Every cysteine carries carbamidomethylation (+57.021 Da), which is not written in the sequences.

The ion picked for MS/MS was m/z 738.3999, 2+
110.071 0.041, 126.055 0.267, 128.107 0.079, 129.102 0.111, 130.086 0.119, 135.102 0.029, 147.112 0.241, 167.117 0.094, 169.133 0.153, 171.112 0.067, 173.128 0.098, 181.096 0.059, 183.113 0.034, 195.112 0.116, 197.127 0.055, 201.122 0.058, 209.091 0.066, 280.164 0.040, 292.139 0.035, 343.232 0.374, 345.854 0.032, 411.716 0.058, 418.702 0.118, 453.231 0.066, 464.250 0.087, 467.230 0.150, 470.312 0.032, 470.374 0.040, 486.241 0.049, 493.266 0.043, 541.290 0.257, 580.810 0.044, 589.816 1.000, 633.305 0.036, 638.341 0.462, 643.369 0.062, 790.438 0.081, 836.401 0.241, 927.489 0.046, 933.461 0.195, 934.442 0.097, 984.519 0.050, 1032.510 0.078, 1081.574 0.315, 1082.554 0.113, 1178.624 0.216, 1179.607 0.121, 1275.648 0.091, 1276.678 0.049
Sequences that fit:
- VTPPPGHFTAQPVK, 0.99
Chemical formula: C69H106N18O18; Calculated mass: 1474.7932 Da; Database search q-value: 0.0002; Protein: Sulfurtransferase (NITMOv2_3597, A0A0K2GGM9); Position in protein: 132-145; Organism: Nitrospira moscoviensis; Observed mass: 1474.785 Da; Stretches of unproven order: V1-T2, T9-Q11, P12-V13
Interpreted peaks:
mz,ion
589.816,y11(2+)
638.341,y12(2+)
343.232,y3
1081.574,y10
541.290,y10(2+)
147.112,y1
1178.624,y11
169.133,PV-28 internal
130.086,y1-17
195.112,PP internal
129.102,y1-18
173.128,a2
167.117,PP-28 internal
464.250,y8(2+)
790.438,y7
643.369,y6
201.122,b2
197.127,PV internal
984.519,y9
486.241,PPPGH internal
580.810,y11-18(2+)
110.071,immonium H
280.164,b3-18
292.139,PGH internal
183.113,b2-18

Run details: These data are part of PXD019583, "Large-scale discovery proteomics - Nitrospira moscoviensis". Derived from Nitrospira moscoviensis. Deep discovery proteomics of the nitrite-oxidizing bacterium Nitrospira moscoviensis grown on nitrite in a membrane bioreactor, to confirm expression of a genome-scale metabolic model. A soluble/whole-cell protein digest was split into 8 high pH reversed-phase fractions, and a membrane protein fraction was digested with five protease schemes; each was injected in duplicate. Recorded for this sample: run type: fraction series; strain: M-1; genome: NZ_CP011801.1; material: cells; medium: NOB mineral salts medium with nitrite; setting: membrane bioreactor, steady state; extract: soluble protein fraction, high pH reversed-phase fractionated; fraction: high pH fraction 5. Digestion enzyme: trypsin. Analysis was carried out on Q Exactive.